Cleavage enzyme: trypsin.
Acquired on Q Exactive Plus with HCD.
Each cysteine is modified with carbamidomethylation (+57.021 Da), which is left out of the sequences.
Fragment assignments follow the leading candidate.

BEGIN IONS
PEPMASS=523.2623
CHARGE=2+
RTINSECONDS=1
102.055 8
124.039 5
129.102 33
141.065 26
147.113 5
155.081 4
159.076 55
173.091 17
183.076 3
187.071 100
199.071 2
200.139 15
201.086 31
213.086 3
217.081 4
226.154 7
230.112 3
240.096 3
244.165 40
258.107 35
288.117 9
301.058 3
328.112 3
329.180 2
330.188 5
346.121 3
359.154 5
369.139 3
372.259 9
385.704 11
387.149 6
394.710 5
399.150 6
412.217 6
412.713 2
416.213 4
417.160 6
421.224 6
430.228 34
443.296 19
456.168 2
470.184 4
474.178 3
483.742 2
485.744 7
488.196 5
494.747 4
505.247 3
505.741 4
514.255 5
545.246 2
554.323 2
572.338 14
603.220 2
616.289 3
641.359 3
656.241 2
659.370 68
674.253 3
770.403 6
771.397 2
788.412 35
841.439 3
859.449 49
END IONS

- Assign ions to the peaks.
  102.055  E immonium
129.102  y1-H2O
147.113  y1
159.076  a2
173.091  internal EA-CO
183.076  internal EA-H2O
187.071  b2
199.071  internal ES-H2O
200.139  internal AK
201.086  internal EA
217.081  internal ES
226.154  y2-H2O
230.112  a3
240.096  b3-H2O
244.165  y2
258.107  b3
288.117  internal AES
328.112  internal ESE-H2O
329.180  internal EAK
330.188  y6++
346.121  internal ESE
359.154  a4
369.139  b4-H2O
372.259  y3
385.704  y7-H2O++
387.149  b4
394.710  y7++
416.213  internal SEAK
417.160  internal EAES
421.224  y8-H2O++
430.228  y8++
443.296  y4
456.168  b5-H2O
474.178  b5
485.744  y9-H2O++
494.747  y9++
514.255  prec-H2O++
554.323  y5-H2O
572.338  y5
603.220  b6
641.359  y6-H2O
659.370  y6
770.403  y7-H2O
788.412  y7
841.439  y8-H2O
859.449  y8

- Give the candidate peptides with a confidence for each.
  #1 GEAESEAKPK | 99%